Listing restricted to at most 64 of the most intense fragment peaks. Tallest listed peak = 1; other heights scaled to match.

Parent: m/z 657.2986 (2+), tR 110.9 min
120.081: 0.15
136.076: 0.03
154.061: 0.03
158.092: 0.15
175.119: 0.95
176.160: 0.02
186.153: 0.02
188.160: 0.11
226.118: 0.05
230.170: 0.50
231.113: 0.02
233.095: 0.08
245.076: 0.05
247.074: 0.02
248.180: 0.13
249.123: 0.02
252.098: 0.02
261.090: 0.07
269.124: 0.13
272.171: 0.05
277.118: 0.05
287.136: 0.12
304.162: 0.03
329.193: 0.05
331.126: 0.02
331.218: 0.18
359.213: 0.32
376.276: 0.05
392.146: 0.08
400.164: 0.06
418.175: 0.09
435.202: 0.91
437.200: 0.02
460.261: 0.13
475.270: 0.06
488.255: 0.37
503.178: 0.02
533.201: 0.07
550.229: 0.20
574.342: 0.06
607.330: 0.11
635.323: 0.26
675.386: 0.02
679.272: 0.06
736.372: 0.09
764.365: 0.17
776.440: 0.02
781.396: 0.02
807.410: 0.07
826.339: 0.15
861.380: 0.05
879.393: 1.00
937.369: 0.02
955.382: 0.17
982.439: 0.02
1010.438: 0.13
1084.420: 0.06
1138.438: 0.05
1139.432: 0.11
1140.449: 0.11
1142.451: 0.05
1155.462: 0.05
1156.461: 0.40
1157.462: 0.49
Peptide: [TMT6plex]-EEFEDMER
Match probability: 99%
Mods: a TMT 6/10/11-plex tag on the N-terminus; Chemical formula: C52[13C]4H85N12[15N]O21S; Precursor error: +1.4 ppm; Share of listed intensity explained: 73%; Bond coverage: 7 of 7; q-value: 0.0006; From protein: Gamma-interferon-inducible lysosomal thiol reductase (IFI30, P13284); Protein positions: 150-157; Termini: one end was not made by the enzyme
Matched peaks: 120.08 = immonium F; 158.09 = y1-NH3; 175.12 = y1; 230.17 = tag ion; 233.10 = ME-CO internal; 245.08 = ED internal; 247.07 = DM internal; 249.12 = EF-CO internal; 261.09 = ME internal; 277.12 = EF internal; 287.14 = y2-NH3; 304.16 = y2; 331.22 = a1; 359.21 = b1; 392.15 = FED internal; 418.18 = y3-NH3; 435.20 = y3; 460.26 = a2; 488.26 = b2; 533.20 = y4-NH3; 550.23 = y4; 607.33 = a3; 635.32 = b3; 679.27 = y5; 736.37 = a4; 764.37 = b4; 826.34 = y6; 861.38 = b5-H2O; 879.39 = b5; 937.37 = y7-H2O; 955.38 = y7; 982.44 = a6; 1010.44 = b6

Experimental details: organism=Homo sapiens. Recorded for this sample: material: lung tissue; clinical group: never-smoker lung adenocarcinoma without EGFR or ALK alteration; extract: tryptic peptides, high-pH reversed-phase fraction, global proteome; fraction: 10. Digestion enzyme: trypsin. Precursors were fragmented using HCD; instrument: Q Exactive.